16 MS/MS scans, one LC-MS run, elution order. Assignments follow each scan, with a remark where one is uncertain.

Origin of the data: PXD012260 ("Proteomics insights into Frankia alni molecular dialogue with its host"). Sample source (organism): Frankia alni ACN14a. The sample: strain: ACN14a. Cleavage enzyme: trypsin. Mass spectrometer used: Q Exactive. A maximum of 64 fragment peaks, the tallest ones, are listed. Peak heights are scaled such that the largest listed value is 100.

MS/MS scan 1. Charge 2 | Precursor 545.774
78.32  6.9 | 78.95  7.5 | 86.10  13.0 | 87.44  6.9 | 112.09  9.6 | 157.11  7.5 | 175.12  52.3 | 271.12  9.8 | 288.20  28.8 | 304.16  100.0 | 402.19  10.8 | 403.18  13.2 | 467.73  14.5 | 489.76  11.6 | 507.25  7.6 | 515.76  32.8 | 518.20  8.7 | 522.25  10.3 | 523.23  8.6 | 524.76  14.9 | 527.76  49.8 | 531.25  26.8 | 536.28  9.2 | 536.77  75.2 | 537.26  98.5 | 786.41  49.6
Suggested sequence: MRDDRELR
Est. probability: 70%
Alternatives: something else, 30%
Fragment ions: y_1 = 175.12; y_2 = 288.20; b_3 = 403.18; b_4 = 518.20; y_1-H2O = 157.11; b_2-NH3 = 271.12; precursor-H2O(2+) = 536.77; precursor-NH3(2+) = 537.26; imm L/I = 86.10; imm R-NH3 = 112.09

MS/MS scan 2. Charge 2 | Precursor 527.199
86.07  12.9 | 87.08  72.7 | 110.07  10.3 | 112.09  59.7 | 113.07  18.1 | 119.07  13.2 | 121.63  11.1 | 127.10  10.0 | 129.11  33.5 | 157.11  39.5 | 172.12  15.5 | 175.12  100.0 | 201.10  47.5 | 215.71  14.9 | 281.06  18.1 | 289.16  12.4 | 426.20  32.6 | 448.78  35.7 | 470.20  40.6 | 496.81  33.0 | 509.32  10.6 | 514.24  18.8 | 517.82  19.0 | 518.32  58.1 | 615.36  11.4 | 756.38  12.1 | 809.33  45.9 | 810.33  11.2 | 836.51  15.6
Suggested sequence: no reliable match

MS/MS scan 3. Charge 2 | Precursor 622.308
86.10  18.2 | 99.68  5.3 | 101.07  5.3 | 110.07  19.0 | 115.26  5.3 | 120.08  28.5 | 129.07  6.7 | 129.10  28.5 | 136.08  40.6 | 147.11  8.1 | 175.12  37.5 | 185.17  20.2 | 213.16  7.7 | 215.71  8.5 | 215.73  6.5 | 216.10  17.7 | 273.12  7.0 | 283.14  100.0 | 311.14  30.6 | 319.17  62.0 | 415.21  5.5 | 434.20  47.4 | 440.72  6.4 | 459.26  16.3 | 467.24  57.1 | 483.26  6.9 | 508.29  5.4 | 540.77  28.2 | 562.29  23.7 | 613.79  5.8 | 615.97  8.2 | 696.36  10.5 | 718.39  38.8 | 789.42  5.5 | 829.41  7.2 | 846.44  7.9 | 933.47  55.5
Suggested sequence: unknown

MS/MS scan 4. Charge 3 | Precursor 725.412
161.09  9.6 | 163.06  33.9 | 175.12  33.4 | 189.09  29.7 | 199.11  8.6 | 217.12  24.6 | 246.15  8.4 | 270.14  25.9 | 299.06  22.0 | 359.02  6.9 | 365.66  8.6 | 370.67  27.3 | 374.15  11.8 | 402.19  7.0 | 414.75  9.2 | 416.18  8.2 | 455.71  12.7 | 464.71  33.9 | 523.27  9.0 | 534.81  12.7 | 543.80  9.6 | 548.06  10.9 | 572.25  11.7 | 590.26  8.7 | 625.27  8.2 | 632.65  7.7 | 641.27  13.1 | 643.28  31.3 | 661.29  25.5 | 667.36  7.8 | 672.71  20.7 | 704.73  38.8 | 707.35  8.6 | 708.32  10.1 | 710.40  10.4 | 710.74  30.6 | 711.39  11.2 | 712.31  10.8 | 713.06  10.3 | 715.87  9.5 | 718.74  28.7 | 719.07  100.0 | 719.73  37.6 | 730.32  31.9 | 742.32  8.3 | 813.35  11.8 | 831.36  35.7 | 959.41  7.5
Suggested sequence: no reliable match

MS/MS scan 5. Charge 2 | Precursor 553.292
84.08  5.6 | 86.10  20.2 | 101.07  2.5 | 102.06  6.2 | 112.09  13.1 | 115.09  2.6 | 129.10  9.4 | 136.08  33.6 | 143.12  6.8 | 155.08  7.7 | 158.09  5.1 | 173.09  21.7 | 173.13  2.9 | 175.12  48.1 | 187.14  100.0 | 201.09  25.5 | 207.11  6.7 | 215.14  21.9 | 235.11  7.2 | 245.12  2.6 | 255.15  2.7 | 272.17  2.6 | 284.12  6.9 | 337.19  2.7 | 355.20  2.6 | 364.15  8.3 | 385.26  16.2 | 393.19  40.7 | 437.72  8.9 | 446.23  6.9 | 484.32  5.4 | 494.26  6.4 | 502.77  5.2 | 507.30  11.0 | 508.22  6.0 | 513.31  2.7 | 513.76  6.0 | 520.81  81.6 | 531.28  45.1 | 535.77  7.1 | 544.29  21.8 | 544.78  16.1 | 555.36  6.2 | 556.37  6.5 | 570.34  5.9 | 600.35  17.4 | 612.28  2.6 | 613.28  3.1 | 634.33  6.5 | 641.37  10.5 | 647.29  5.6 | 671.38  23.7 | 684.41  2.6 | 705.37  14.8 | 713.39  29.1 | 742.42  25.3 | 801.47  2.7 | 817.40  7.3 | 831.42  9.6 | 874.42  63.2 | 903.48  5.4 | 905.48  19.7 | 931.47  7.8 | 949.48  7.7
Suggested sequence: TLGGIRDMSR
Est. probability: 99%
Calculated mass: 1104.5710 Da
Organism: Frankia alni
Order not fixed by the main ion series: G4-R6, M8-S9
Fragment ions: y_1 = 175.12; y_3 = 393.19; y_4 = 508.22; y_8(2+) = 446.23; y_9(2+) = 502.77; b_2 = 215.14; b_3 = 272.17; b_7 = 713.39; b_9 = 931.47; y_1-NH3 = 158.09; y_2-NH3 = 245.12; y_5-NH3 = 647.29; y_7-NH3 = 817.40; y_8-NH3 = 874.42; y_8-NH3(2+) = 437.72; y_9-NH3(2+) = 494.26; a_2 = 187.14; a_9 = 903.48; precursor-H2O(2+) = 544.29; precursor-NH3(2+) = 544.78; imm L/I = 86.10; imm R-NH3 = 112.09
Looks chimeric with: AEYAASQPLR/2 at m/z 553.29, with b_2 = 201.09; b_3 = 364.15; y_3 = 385.26; y_4 = 513.31; y_5 = 600.35; y_6 = 671.38; y_7 = 742.42; y_8 = 905.48

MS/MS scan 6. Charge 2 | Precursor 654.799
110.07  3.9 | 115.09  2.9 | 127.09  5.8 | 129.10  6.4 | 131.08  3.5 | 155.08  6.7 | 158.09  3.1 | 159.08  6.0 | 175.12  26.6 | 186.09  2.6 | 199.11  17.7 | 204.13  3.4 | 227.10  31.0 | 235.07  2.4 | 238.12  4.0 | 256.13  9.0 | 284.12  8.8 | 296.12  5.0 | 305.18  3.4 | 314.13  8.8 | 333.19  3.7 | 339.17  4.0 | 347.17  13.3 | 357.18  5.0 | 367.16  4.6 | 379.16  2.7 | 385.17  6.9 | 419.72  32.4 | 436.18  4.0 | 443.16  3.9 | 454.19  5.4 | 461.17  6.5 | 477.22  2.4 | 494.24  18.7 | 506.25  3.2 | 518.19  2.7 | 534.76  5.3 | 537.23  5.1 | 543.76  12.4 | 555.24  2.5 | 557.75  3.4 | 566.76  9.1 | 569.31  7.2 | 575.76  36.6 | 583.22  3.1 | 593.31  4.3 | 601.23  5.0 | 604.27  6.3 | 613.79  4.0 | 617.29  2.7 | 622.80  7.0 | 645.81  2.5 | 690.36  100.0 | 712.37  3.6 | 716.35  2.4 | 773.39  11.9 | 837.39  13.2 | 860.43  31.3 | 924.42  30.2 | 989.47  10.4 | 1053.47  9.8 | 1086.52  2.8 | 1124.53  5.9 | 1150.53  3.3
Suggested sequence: TGPESM(ox)PVFGDR
Est. probability: 99%
Calculated mass: 1307.5816 Da
Organism: Frankia alni
Order not fixed by the main ion series: G10-D11
Fragment ions: y_1 = 175.12; y_3 = 347.17; y_4 = 494.24; y_5 = 593.31; y_6 = 690.36; y_7 = 837.39; y_8 = 924.42; y_9 = 1053.47; y_10 = 1150.53; y_10(2+) = 575.76; y_11(2+) = 604.27; b_2 = 159.08; b_3 = 256.13; b_4 = 385.17; y_1-NH3 = 158.09; y_7-CH4SO = 773.39; y_8-CH4SO = 860.43; y_9-CH4SO = 989.47; y_10-CH4SO = 1086.52; y_10-CH4SO(2+) = 543.76; y_10-H2O(2+) = 566.76; b_3-H2O = 238.12; b_4-H2O = 367.16; b_5-H2O = 454.19; b_6-CH4SO = 555.24; b_6-H2O = 601.23; a_2 = 131.08; a_4 = 357.18; precursor-CH4SO(2+) = 622.80; int(GP-CO) = 127.09; int(GP) = 155.08; int(PE-CO) = 199.11; int(PE) = 227.10; int(SM(ox)) = 235.07; int(GPE) = 284.12; int(PES-H2O) = 296.12; int(PES) = 314.13; int(PESM(ox)) = 461.17

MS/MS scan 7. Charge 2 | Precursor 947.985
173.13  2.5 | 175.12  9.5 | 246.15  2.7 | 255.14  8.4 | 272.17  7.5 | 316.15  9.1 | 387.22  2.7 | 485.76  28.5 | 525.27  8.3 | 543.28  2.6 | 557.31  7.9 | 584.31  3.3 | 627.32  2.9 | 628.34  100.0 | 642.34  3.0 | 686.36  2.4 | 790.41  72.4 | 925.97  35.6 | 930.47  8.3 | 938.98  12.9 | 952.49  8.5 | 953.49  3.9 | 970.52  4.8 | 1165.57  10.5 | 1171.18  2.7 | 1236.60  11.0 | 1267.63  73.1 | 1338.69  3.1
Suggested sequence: TVDVGAVAPDRADAPSTPR
Est. probability: 90%
Calculated mass: 1893.9545 Da
Organism: Frankia alni
Order not fixed by the main ion series: T1-D3, V4-A6, A8-D10, R11-D13, P15-T17
Fragment ions: y_1 = 175.12; y_2 = 272.17; y_5 = 557.31; y_6 = 628.34; y_9 = 970.52; y_9(2+) = 485.76; y_12(2+) = 627.32; y_16(2+) = 790.41; b_3 = 316.15; b_6 = 543.28; b_7 = 642.34; b_13 = 1267.63; y_2-NH3 = 255.14; y_9-H2O = 952.49; y_9-NH3 = 953.49; y_11-NH3 = 1165.57; y_12-NH3 = 1236.60; b_6-H2O = 525.27; a_2 = 173.13; precursor-H2O(2+) = 938.98

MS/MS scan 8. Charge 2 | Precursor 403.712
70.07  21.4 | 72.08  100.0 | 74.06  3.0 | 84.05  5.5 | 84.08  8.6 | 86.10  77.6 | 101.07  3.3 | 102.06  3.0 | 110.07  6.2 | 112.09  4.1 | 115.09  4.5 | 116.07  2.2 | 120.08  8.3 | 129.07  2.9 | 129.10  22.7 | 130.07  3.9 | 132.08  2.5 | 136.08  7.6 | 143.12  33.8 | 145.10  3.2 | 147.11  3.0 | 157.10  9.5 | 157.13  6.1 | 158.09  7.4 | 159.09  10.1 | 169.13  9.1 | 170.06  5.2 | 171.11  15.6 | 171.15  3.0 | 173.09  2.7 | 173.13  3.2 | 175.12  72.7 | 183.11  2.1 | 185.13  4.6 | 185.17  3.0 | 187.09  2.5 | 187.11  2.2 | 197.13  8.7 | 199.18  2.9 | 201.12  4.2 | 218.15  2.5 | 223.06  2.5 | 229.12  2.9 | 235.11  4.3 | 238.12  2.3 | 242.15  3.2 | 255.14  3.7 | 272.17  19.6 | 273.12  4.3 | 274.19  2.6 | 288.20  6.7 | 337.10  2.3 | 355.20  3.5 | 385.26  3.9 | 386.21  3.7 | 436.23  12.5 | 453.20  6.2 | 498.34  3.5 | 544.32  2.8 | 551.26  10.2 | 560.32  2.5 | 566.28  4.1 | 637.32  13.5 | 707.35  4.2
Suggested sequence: unidentified

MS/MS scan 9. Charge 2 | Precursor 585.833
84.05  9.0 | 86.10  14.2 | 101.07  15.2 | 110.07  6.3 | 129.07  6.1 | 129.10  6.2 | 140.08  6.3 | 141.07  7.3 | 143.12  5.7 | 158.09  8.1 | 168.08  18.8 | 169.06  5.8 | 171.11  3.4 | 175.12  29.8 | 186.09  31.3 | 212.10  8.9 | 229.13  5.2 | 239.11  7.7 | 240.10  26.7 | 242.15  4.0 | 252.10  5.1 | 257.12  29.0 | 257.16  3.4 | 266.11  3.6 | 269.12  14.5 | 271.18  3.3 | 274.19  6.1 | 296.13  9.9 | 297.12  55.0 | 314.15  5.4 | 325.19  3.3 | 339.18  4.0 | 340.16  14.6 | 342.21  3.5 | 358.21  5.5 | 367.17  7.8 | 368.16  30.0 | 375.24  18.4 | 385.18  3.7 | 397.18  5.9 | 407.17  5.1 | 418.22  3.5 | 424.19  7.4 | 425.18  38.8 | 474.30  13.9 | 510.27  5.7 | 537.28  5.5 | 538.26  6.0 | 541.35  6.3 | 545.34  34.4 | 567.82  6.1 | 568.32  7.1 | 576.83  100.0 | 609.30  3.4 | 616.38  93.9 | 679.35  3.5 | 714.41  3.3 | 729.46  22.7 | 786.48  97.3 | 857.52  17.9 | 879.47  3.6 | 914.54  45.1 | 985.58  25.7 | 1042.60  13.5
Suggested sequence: no confident match

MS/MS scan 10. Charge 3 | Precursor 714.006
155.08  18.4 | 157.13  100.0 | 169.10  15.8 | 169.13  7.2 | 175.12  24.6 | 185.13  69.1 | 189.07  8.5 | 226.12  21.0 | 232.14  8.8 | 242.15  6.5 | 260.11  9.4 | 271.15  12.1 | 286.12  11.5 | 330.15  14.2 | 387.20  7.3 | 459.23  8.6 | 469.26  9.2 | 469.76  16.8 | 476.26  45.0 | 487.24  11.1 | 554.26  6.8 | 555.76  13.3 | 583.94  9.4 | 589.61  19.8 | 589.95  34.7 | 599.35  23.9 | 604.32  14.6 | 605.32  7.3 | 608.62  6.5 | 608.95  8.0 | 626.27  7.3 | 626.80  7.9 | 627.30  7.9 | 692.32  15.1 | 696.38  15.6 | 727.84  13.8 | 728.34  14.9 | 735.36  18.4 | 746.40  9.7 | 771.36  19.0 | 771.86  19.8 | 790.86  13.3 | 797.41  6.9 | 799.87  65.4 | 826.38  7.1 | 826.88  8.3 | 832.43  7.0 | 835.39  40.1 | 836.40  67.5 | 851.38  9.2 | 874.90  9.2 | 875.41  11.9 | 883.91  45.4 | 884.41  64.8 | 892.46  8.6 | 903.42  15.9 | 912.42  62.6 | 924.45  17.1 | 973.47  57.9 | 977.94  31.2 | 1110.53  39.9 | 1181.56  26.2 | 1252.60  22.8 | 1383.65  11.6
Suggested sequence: unassigned

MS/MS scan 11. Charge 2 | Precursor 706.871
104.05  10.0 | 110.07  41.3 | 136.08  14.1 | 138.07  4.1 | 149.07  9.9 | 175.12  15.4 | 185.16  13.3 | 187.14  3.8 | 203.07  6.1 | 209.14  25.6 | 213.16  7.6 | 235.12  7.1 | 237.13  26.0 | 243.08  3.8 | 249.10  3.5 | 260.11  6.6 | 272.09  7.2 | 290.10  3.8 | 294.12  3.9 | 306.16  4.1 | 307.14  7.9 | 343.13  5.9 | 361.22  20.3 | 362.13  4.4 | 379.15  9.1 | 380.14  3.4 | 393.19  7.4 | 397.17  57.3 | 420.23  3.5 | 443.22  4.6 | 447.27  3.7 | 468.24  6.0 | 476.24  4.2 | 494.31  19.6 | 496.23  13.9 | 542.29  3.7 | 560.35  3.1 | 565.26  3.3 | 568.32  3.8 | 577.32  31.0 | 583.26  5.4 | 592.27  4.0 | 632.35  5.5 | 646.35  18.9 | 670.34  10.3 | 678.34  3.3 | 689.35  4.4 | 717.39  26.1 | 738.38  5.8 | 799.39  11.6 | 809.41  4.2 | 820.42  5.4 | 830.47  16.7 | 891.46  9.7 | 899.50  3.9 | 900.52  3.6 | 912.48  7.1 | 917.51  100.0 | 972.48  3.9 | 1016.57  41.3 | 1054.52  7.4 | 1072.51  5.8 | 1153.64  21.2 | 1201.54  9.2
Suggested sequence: no peptide assigned

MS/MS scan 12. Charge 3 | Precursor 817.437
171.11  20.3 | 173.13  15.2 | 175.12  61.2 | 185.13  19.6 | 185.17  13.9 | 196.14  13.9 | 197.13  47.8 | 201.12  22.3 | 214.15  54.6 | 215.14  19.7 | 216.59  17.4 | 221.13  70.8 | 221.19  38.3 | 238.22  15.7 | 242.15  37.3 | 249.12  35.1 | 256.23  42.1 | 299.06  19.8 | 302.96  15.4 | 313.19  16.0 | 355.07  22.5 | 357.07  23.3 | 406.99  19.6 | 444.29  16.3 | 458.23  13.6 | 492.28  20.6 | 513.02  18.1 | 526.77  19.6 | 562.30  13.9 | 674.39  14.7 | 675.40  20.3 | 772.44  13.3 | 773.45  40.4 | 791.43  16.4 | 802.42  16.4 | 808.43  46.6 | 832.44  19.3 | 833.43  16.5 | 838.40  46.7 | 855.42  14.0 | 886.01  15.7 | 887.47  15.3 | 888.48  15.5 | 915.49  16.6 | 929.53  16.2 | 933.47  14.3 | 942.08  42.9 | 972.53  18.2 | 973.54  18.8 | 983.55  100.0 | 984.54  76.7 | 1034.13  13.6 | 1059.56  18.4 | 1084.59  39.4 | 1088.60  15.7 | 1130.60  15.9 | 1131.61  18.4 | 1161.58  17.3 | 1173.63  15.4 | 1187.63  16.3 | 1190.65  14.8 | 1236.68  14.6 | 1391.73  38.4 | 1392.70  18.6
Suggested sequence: no reliable match

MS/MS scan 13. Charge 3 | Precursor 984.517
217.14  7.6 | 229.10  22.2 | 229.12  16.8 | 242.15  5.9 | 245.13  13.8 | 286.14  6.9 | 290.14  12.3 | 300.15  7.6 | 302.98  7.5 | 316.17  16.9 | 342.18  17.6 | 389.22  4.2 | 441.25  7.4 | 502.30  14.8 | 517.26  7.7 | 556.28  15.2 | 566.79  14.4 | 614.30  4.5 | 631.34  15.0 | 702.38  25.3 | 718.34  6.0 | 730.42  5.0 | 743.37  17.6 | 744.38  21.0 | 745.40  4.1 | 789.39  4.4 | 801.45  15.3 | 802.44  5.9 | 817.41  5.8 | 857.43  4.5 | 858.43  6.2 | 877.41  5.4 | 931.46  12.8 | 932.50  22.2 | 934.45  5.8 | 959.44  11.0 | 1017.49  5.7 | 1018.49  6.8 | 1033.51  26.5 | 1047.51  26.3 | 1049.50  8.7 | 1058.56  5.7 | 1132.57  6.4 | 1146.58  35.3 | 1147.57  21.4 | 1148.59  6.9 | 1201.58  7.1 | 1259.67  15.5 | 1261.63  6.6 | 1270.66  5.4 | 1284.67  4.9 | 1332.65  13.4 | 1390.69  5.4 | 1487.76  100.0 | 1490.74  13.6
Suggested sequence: no reliable match

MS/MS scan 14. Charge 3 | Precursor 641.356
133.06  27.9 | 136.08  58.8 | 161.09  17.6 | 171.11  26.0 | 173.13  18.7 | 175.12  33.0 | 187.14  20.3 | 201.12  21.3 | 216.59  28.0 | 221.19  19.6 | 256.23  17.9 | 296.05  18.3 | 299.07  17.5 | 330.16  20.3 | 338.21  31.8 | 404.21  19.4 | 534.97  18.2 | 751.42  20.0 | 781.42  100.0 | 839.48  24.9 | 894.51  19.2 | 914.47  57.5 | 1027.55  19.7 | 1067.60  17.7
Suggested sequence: no confident match

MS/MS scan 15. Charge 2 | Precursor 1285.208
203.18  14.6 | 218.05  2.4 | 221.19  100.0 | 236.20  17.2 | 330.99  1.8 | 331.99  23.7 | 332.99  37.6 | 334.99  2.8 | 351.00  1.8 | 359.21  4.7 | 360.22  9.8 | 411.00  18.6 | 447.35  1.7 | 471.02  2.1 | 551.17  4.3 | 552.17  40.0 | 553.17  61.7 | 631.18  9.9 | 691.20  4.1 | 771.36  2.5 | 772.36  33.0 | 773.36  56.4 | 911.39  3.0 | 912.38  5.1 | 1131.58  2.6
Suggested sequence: no reliable match

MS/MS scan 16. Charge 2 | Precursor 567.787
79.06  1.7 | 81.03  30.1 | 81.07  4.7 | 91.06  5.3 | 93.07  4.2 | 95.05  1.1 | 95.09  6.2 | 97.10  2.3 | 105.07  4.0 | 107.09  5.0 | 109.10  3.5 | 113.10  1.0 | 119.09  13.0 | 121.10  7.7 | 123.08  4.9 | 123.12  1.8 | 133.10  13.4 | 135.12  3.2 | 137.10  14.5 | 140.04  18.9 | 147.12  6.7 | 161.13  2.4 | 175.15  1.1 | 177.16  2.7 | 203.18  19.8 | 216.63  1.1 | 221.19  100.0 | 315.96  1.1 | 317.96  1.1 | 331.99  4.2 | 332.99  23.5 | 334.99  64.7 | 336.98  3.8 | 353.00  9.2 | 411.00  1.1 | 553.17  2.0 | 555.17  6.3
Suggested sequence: no reliable match